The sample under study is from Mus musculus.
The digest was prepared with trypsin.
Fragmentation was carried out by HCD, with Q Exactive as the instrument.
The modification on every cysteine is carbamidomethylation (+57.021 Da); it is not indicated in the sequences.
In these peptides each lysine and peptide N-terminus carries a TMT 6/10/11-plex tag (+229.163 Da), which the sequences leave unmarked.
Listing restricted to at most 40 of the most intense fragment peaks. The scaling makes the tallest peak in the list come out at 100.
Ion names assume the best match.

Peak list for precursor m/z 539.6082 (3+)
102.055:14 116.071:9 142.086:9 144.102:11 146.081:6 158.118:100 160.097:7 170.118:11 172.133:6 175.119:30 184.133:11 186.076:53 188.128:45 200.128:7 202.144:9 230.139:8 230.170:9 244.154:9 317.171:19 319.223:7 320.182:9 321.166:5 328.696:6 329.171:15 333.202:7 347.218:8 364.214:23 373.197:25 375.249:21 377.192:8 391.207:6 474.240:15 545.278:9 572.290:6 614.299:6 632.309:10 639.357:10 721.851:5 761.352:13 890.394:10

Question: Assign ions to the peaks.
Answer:
175.12: y1
328.70: y5^2
364.21: y6^2
572.29: y10^2
474.24: b2
545.28: b3
632.31: b4
761.35: b5
890.39: b6
721.85: b11^2
639.36: y5-17
320.18: y5-17^2
614.30: b4-18
102.06: imm. E
230.17: whole tag

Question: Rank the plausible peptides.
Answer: EDASEEAPLRDR (confident)

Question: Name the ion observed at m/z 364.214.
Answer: The m/z 364.214 peak is y6^2, meaning the last 6 residues (APLRDR), charge 2+.

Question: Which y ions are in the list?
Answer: y1, y5, y6 and y10.

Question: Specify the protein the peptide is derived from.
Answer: Sarcalumenin (Srl, Q7TQ48), residues 23 to 34.

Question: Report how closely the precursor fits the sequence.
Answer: The computed m/z is 539.6074; the error is therefore +1.4 ppm.